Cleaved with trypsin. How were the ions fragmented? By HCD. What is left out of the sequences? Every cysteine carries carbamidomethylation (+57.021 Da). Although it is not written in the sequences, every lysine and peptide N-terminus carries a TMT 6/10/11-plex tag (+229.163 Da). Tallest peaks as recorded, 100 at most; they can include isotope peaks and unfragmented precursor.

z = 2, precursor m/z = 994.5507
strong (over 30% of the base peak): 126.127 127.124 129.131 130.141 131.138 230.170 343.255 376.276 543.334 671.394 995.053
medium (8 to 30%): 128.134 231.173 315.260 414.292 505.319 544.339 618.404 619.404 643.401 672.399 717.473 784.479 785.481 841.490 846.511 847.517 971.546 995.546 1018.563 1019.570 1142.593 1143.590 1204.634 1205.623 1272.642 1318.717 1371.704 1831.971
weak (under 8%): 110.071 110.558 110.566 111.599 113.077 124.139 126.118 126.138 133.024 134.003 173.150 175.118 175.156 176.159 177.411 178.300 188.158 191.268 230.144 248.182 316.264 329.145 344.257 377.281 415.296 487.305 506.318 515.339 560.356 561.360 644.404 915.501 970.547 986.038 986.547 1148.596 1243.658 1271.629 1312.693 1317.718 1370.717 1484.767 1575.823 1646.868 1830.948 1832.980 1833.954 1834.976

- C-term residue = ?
  Lysine, K.

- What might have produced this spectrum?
  IAEQLGEGDEVIEK - near certain

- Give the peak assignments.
  126.12 → reporter ion
126.13 → reporter ion
127.12 → reporter ion
128.13 → reporter ion
129.13 → reporter ion
130.14 → reporter ion
131.14 → reporter ion
230.17 → tag ion
231.17 → tag ion iso1
315.26 → a1
316.26 → a1 iso1
329.15 → internal AEQ
343.26 → b1
344.26 → b1 iso1
376.28 → y1
377.28 → y1 iso1
414.29 → b2
415.30 → b2 iso1
487.31 → y2-H2O
505.32 → y2
506.32 → y2 iso1
515.34 → a3
543.33 → b3
544.34 → b3 iso1
618.40 → y3
619.40 → y3 iso1
643.40 → a4
644.40 → a4 iso1
671.39 → b4
672.40 → b4 iso1
717.47 → y4
784.48 → b5
785.48 → b5 iso1
846.51 → y5
847.52 → y5 iso1
970.55 → b7
971.55 → b7 iso1
986.04 → prec-NH3²⁺
986.55 → prec-NH3²⁺ iso1
1018.56 → y7
1019.57 → y7 iso1
1142.59 → b9
1204.63 → y9
1271.63 → b10
1317.72 → y10

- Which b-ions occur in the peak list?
  b1, b2, b3, b4, b5, b7, b9 and b10.

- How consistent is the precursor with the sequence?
  Calculated m/z 994.5512 implies an error of -0.5 ppm.